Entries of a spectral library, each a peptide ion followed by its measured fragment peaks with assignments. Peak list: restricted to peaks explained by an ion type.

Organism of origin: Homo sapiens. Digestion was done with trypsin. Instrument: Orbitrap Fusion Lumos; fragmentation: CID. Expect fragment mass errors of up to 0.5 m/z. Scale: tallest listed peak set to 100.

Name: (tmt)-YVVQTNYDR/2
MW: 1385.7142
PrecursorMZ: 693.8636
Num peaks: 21
365.28 16 a1
393.24 47 b1
453.19 5 y3
464.24 20 a2
492.29 52 b2
493.27 5 b2 13C
563.41 9 a3
591.54 51 b3
651.30 5 y5-NH3
668.28 17 y5
685.17 100 precursor-H2O++
719.47 33 b4
778.35 4 y6-H2O
779.35 7 y6-NH3
796.35 23 y6
802.42 4 b5-H2O
820.54 18 b5
895.57 59 y7
916.52 5 b6-H2O
994.61 64 y8
1212.64 85 b8
P(correct): 99%